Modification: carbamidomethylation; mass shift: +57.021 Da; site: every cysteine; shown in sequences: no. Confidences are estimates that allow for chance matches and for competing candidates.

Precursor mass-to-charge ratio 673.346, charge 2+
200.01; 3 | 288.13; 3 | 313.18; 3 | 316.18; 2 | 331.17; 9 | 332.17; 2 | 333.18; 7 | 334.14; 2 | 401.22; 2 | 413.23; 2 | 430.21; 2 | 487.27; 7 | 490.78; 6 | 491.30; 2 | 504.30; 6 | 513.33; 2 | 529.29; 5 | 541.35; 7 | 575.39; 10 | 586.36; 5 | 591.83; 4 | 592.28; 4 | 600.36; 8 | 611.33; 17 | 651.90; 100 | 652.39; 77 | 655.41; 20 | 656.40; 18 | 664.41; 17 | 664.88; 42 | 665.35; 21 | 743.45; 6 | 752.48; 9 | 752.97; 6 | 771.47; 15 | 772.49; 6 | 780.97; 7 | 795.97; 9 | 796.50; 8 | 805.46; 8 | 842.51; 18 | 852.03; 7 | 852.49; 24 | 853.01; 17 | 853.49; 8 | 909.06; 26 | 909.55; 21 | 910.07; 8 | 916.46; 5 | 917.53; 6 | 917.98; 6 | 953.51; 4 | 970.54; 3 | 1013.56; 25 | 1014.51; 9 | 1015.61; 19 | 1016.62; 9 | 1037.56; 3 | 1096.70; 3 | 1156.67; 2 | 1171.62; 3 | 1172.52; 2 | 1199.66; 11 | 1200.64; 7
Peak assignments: 333.18 is y2 +WK, 504.30 is y4 +GN, 575.39 is y5 +A, 805.46 is y7 +MV, 1015.61 is y9 +PI, 586.36 is y10²⁺ +R, 331.17 is b2 +(carb)-MR, 541.35 is b4 +PI, 771.47 is b6 +MV, 842.51 is b7 +A, 1013.56 is b9 +GN, 1199.66 is b10 +W, 316.18 is y2-NH3, 430.21 is y3-NH3, 487.27 is y4-NH3, 313.18 is b2-H2O, 655.41 is b5-NH3, 513.33 is a4, 743.45 is a6, 664.41 is parent-H2O²⁺, 772.49 is b6 isotope, 1014.51 is b9 isotope, 1016.62 is y9 isotope, 1200.64 is b10 isotope
What it could be: {"(carb)-MRPIMVAGNWK": "80%"}
Precursor neutral mass: 1344.677 Da

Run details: The sample was sourced from Acidithiobacillus caldus. The sample: material: planktonic cells. The digesting enzyme was trypsin. Acquisition was done on LTQ Orbitrap Elite. Fragment tolerance: 0.5 m/z.